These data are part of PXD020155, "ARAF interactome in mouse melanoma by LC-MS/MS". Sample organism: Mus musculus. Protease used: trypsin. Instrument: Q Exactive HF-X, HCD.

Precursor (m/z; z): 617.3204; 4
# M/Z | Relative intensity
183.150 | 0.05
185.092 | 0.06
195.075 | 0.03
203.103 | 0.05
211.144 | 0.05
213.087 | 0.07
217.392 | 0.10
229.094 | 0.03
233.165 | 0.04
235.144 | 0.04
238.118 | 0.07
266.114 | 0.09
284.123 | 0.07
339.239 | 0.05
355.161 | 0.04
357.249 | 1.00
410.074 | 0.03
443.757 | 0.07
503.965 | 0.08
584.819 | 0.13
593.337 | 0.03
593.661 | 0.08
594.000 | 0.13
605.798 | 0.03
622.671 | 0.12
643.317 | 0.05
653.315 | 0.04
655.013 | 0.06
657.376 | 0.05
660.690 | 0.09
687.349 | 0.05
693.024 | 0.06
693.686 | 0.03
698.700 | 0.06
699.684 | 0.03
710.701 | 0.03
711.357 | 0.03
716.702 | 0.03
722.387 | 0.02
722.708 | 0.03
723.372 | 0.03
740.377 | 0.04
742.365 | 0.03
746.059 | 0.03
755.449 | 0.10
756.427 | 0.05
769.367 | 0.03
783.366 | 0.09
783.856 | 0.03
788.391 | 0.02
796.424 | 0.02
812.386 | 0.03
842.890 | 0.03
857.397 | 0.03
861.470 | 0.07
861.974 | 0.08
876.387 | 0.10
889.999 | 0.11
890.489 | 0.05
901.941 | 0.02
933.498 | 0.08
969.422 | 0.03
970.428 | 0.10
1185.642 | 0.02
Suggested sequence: ETAANNSGPDPVKAVETRPSGLQK [99%]
PTMs: none
Calculated mass: 2465.2510 Da
Share of listed intensity explained: 37%
Cleavages seen: 12 of 23
Protein: MAP7 domain-containing protein 1 (Map7d1, A2AJI0)
Location: 740-763
Organism: Mus musculus
Observed mass: 2465.252 Da
Marked peaks:
y(11)-NH3^2: 584.819
y(17)^3+i: 594.000
y(18)^3: 622.671
y(17)^2: 889.999
y(14)^2: 755.449
y(19)^3: 660.690
y(14)^3: 503.965
y(17)^3: 593.661
y(16)^2+i: 861.974
y(18)^2: 933.498
y(8)^2: 443.757
b(2)-H2O: 213.087
b(3)-H2O: 284.123
y(16)^2: 861.470
y(20)^3: 698.700
a(2): 203.103
y(12)^2: 657.376
b(4)-H2O: 355.161
y(11)^2: 593.337
b(21)^3: 693.686
y(22)^3: 746.059
y(11): 1185.642
y(21)^3: 722.387